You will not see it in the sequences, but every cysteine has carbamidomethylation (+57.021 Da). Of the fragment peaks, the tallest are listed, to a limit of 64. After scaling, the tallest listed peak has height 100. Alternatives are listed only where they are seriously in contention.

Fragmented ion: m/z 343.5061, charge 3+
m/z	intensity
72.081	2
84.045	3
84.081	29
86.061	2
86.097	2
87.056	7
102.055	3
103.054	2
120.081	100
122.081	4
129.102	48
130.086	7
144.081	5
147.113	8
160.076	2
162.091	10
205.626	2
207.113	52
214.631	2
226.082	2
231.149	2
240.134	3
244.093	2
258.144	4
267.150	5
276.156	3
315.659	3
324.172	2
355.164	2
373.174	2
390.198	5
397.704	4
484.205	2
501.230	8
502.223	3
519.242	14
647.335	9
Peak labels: 84.045 -> imm. E-H2O, 84.081 -> imm. K-NH3, 87.056 -> imm. N, 102.055 -> imm. E, 120.081 -> imm. F, 129.102 -> y1-H2O, 130.086 -> y1-NH3, 147.113 -> y1, 207.113 -> a2, 244.093 -> internal Q[Deamidated]N, 258.144 -> y2-H2O, 276.156 -> y2, 315.659 -> y5-NH3++, 324.172 -> y5++, 373.174 -> y3-NH3, 390.198 -> y3, 397.704 -> y6++, 501.230 -> y4-H2O, 519.242 -> y4, 647.335 -> y5
Call: SFFKQ[Deamidated]NEK
Certainty: 95%
Modifications: deamidation on Q5
Molecular formula: C47H69N11O15
Calculated mass: 1027.4975 Da
Mass error: -1.0 ppm
Matched intensity: 86%
Bond coverage: 6 of 7
Taxon: Homo sapiens
Order not fixed by the main ion series: S1-F2

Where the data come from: The origin of the sample is Homo sapiens. Sample conditions: method: trypsin digestion; ptm analysed: acetylation. Cleaved with trypsin. Spectra were acquired by HCD fragmentation.